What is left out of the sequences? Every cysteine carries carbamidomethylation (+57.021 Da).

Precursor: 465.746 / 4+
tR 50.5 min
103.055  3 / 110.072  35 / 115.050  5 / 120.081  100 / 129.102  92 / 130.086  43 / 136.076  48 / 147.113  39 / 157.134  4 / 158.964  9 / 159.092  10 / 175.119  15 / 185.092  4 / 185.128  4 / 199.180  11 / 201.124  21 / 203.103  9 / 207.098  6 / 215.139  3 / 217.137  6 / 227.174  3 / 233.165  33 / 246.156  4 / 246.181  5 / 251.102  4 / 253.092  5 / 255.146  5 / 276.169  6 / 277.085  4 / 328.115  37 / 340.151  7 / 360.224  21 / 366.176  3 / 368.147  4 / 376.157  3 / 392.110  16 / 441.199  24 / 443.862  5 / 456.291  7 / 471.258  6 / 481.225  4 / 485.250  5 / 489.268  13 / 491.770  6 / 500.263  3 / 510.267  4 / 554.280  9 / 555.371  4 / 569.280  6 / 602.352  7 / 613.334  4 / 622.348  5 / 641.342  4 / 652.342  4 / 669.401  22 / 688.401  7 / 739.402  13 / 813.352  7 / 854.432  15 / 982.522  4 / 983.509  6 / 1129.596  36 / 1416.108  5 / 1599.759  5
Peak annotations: y1 = 147.11 | y2 = 246.18 | y4 = 360.22 | y5 = 489.27 | y6 = 602.35 | y7 = 739.40 | y8 = 854.43 | y9 = 982.52 | y9^2 = 491.77 | y10 = 1129.60 | b2 = 277.09 | b3 = 392.11 | y1-H2O = 129.10 | y1-NH3 = 130.09 | y5-H2O = 471.26 | y11-NH3^2 = 613.33 | b3-CH4SO = 328.12 | b4-CH4SO = 441.20 | b5-CH4SO = 554.28 | internal-GG = 115.05 | internal-IL-CO = 199.18 | internal-IL = 227.17 | internal-DH = 253.09 | internal-FK = 276.17 | internal-DHL = 366.18 | imm H = 110.07 | imm F = 120.08
Best hit: M[+15.9949]EDILLFKDHLEGGVK
Reliability: high
Modified residues: oxidation on M1 | Molecular formula: C83H134N20O26S | Monoisotopic mass: 1858.9499 Da | Share of listed intensity explained: 65% | Bonds covered: 11 of 15 | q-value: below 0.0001 | Protein: Deoxyribose-phosphate aldolase (deoC, A0AAE6IUU8) | Neutral mass: 1858.955 Da | Residues whose order the peaks leave open: M1-E2

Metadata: Sample details: material: cell pellet. Proteins were digested with trypsin. The mass spectrometer used for acquisition was Q Exactive.